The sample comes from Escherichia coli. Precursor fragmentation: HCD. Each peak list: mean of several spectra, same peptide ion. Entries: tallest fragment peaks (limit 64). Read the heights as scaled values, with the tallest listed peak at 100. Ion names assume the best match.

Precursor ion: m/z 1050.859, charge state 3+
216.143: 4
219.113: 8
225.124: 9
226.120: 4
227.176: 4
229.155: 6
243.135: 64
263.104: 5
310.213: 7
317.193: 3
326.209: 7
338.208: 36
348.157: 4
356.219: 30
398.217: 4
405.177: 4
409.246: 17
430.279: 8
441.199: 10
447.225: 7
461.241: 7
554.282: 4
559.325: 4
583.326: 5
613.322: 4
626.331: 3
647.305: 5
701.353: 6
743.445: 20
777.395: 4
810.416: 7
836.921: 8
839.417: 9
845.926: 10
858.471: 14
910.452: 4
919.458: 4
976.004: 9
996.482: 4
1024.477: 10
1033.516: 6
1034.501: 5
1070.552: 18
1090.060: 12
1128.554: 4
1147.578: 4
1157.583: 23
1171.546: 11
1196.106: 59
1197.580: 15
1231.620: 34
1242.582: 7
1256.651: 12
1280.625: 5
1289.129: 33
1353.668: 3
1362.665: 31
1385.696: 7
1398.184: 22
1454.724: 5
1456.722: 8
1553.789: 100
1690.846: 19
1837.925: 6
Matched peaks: [(219.113, "internal AF"), (225.124, "b2-H2O"), (227.176, "internal LL"), (243.135, "b2"), (263.104, "internal FD"), (317.193, "y3"), (338.208, "b3-H2O"), (356.219, "b3"), (398.217, "internal LFH"), (405.177, "internal AFDA"), (409.246, "b4-H2O"), (430.279, "y4"), (441.199, "internal PDLD"), (447.225, "internal LAFD"), (554.282, "internal PDLDL"), (559.325, "y5"), (701.353, "internal PDLDLF"), (743.445, "y7"), (777.395, "y15++"), (836.921, "y16-H2O++"), (845.926, "y16++"), (858.471, "y8"), (910.452, "y17-H2O++"), (919.458, "y17++"), (976.004, "y18++"), (1033.516, "y19++"), (1070.552, "y10"), (1090.060, "y20++"), (1147.578, "y21++"), (1157.583, "y11"), (1196.106, "y22++"), (1231.620, "y23++"), (1256.651, "y12"), (1280.625, "y24-NH3++"), (1289.129, "y24++"), (1353.668, "y25-H2O++"), (1362.665, "y25++"), (1385.696, "y13"), (1398.184, "y26++"), (1454.724, "y27++"), (1456.722, "y14"), (1553.789, "y15"), (1690.846, "y16"), (1837.925, "y17")]
First choice: ELLAFDAPDLDLFHPAEVSPDDAIELAAR
How sure: 99%
Modifications: none
Elemental formula: C142H216N34O47
Monoisotopic mass: 3149.5557 Da
Bonds covered: 23 of 28
Order not fixed by the main ion series: E1-L2, P20-D21, A23-I24, A27-R29